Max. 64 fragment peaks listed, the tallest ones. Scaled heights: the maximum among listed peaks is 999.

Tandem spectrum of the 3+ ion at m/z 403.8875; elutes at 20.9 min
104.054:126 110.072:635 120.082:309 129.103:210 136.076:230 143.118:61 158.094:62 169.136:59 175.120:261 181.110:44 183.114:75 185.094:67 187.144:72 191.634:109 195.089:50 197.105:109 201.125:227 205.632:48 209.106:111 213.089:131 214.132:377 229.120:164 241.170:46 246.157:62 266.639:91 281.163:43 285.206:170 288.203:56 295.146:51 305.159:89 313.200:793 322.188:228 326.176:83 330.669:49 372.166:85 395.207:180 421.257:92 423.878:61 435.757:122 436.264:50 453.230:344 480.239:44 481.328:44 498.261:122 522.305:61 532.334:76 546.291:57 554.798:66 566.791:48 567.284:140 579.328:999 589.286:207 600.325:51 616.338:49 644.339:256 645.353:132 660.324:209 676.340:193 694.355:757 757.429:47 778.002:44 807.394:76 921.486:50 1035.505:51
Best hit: TLRDTGLMFR - 0.99
Modified residues: none
Formula: C52H88N16O15S
Monoisotopic mass: 1208.6336 Da
Mass error: +5.9 ppm
Cleavages seen: 6 of 9
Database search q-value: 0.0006
Taxon: Acididesulfobacillus acetoxydans
Measured neutral mass: 1208.641 Da
Order not fixed by the main ion series: R3-G6
Assignments:
104.054 126 Imm-M
110.072 635 none
120.082 309 Imm-F
129.103 210 none
136.076 230 none
143.118 61 none
158.094 62 y1-NH3
169.136 59 none
175.120 261 y1
181.110 44 none
183.114 75 none
185.094 67 none
187.144 72 a2
191.634 109 none
195.089 50 none
197.105 109 none
201.125 227 none
205.632 48 none
209.106 111 none
213.089 131 none
214.132 377 none
229.120 164 none
241.170 46 none
246.157 62 none
266.639 91 none
281.163 43 none
285.206 170 none
288.203 56 none
295.146 51 none
305.159 89 y2-NH3
313.200 793 none
322.188 228 y2
326.176 83 none
330.669 49 none
372.166 85 none
395.207 180 none
421.257 92 none
423.878 61 none
435.757 122 none
436.264 50 none
453.230 344 y3
480.239 44 none
481.328 44 none
498.261 122 y8^2
522.305 61 none
532.334 76 none
546.291 57 y9-NH3^2
554.798 66 y9^2
566.791 48 none
567.284 140 none
579.328 999 none
589.286 207 none
600.325 51 none
616.338 49 none
644.339 256 b6
645.353 132 none
660.324 209 none
676.340 193 none
694.355 757 none
757.429 47 b7
778.002 44 none
807.394 76 none
921.486 50 none
1035.505 51 none
Likely interfering peptide: GRVPVYAHPDLFAGHYGR/5 at m/z 403.21, with b2 214.132, b3 313.200, y3 395.207, y5 589.286, y6 660.324, y7 807.394, y9 1035.505

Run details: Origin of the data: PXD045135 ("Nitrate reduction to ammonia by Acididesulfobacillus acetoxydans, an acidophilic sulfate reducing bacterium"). The sample derives from Acididesulfobacillus acetoxydans. Experimental condition: strain: DSM 29876; material: cells; medium: anoxic basal medium with glycerol and yeast extract; time: mid-exponential phase; treatment: nitrate as electron acceptor (20 mM nitrate). The peptides result from digestion with trypsin. Precursors were fragmented using HCD; instrument: Orbitrap Exploris 480.